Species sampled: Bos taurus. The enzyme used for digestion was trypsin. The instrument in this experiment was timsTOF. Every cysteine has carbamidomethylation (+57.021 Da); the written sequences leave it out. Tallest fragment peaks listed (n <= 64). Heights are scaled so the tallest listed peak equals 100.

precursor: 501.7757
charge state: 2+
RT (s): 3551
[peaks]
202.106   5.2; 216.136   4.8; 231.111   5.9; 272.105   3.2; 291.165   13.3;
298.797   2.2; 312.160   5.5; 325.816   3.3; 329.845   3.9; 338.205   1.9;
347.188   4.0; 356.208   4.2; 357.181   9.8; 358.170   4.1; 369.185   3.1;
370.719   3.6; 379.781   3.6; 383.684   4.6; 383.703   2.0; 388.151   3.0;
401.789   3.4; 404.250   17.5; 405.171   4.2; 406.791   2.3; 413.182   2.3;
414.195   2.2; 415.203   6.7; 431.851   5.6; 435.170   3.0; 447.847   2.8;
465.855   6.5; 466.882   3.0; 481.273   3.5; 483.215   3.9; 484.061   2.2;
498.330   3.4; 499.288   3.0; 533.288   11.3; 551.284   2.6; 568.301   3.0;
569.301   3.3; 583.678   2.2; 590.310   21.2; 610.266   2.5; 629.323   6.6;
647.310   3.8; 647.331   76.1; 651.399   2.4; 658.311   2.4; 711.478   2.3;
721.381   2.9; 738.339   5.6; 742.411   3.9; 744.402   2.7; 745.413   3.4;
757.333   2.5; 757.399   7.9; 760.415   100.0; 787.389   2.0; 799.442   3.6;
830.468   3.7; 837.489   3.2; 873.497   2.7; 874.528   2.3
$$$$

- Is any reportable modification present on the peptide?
  Modifications to report: none.

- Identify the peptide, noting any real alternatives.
  EILGGELGSK
P(correct): 0.99
Could also be: none

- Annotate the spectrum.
  y2-H2O at 216.136; y3 at 291.165; b3-H2O at 338.205; y4 at 404.250; y5 at 533.288; y6 at 590.310; y7-H2O at 629.323; y7 at 647.331; y8-H2O at 742.411; y8 at 760.415; y9 at 873.497

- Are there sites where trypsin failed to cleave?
  None were missed.

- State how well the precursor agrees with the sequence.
  The error is -2.5 ppm, given a calculated m/z of 501.7769.